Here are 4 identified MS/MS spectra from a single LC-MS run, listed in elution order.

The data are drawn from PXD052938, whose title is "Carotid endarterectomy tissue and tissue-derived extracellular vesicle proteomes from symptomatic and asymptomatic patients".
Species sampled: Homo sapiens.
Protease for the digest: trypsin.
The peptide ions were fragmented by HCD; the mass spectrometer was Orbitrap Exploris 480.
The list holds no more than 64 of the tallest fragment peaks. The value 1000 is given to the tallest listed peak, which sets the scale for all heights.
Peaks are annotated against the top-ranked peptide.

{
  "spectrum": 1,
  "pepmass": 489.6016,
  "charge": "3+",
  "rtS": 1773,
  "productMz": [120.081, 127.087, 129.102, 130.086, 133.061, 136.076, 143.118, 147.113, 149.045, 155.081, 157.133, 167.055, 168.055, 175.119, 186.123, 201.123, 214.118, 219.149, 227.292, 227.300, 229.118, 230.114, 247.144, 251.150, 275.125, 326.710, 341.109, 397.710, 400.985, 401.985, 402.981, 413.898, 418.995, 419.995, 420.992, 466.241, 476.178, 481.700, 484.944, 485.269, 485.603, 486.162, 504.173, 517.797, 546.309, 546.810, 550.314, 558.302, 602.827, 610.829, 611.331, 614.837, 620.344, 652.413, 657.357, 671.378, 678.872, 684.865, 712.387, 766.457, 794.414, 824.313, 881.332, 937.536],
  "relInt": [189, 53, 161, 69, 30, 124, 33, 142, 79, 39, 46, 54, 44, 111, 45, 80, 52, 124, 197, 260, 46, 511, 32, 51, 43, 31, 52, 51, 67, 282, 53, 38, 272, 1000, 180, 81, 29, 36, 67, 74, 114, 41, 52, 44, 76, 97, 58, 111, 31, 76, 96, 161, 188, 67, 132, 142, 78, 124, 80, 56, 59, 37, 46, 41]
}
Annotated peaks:
120.081  immonium F
129.102  y1-H2O
130.086  y1-NH3
147.113  y1
219.149  a2
247.144  b2
517.797  y9++
546.309  y10++
546.810  y10++ iso1
610.829  y11++
611.331  y11++ iso1
712.387  y6
937.536  y8
Sequence: VFEGPPKPEEPLK, probable, 90%
Monoisotopic mass: 1465.7817 Da

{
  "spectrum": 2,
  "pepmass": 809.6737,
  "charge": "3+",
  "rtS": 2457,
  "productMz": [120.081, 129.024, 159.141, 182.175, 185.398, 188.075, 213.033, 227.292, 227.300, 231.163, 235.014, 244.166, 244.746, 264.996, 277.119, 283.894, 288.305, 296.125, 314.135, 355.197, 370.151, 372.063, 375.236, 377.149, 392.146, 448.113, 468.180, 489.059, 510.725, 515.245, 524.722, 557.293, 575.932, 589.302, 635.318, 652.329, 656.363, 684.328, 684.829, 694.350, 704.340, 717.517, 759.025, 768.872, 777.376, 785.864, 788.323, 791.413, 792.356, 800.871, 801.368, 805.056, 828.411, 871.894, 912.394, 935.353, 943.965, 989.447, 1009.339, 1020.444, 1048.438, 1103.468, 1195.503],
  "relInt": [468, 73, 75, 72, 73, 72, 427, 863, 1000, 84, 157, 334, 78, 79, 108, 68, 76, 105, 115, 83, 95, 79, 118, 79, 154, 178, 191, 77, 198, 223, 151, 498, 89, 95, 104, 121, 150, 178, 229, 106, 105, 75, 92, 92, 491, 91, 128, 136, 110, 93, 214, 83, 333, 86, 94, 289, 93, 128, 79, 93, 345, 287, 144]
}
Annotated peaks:
120.081  immonium F
244.166  y2
296.125  internal-PSE-H2O
314.135  internal-PSE
355.197  y3-H2O
392.146  internal-FED
448.113  internal-DC(cam)GD
468.180  b8++
524.722  b9++
557.293  y5
656.363  y6
788.323  b7
828.411  y8
935.353  b8
1020.444  a9
1048.438  b9
1103.468  y10
1195.503  b10
Sequence: DSAQRDDM(ox)IFEDC(cam)GDVPSEPK, probable, 90%
Monoisotopic mass: 2426.0002 Da

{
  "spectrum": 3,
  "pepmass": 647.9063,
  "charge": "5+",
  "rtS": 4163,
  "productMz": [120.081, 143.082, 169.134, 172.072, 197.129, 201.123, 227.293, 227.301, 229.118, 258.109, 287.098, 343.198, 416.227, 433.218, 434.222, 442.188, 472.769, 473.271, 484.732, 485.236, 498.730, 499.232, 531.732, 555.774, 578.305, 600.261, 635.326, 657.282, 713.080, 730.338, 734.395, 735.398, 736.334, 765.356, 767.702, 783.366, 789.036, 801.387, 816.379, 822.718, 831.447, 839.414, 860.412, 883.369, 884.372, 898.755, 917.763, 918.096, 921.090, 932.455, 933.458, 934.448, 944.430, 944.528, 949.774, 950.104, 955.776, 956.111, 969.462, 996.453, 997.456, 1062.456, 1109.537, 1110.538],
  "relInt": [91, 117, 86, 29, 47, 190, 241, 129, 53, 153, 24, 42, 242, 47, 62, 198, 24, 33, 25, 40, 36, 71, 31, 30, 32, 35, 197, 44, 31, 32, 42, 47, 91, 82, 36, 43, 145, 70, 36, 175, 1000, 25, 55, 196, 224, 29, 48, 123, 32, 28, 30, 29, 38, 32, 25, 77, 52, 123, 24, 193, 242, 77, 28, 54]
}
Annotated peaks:
120.081  immonium F
143.082  b2
258.109  b3
287.098  internal-NGD
485.236  b5
531.732  y8++
600.261  y9++
657.282  b7
730.338  y11++
765.356  y18+++
789.036  y19+++
816.379  y13++
822.718  y20+++
860.412  y21+++
898.755  y22+++
917.763  y23+++
918.096  y23+++ iso1
955.776  y24+++
956.111  y24+++ iso1
1062.456  y8
Sequence: AADLNGDLTATREEFTAFLHPEEFEHM(ox)K, probable, 90%
Monoisotopic mass: 3234.4928 Da
Likely co-fragmented peptide: LAM(ox)QEFM(ox)ILPVGAANFR, charge 3, m/z 647.33; its peaks: y5 578.305, y6 635.326, y7 734.395, b6 736.334, y8 831.447, b7 883.369, y9 944.528, b8 996.453, b9 1109.537

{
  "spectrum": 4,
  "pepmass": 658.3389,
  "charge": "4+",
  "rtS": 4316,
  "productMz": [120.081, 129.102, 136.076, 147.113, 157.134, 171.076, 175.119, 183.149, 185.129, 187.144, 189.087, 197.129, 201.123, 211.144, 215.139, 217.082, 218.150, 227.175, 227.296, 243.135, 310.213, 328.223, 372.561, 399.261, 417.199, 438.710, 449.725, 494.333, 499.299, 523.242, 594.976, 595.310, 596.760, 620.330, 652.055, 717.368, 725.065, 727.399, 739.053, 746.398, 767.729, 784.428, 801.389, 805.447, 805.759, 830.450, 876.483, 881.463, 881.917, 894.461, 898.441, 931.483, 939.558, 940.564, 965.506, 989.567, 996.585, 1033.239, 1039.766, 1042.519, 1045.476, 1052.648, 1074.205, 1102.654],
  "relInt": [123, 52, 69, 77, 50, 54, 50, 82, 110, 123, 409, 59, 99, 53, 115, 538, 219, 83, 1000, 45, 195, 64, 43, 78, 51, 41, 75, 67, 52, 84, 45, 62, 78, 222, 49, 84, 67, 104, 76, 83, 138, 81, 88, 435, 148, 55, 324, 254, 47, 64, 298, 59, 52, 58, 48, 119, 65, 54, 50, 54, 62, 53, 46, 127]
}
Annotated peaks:
129.102  y1-H2O
136.076  immonium Y
147.113  y1
189.087  a2
201.123  y2-NH3
217.082  b2
218.150  y2
417.199  b4
449.725  y8++
523.242  y9++
596.760  y10++
767.729  y21+++
784.428  b15-H2O++
801.389  y7
898.441  y8
1045.476  y9
Sequence: SEISGDLARLILGLM(ox)M(ox)PPAHYDAK, probable, 90%
Monoisotopic mass: 2629.3244 Da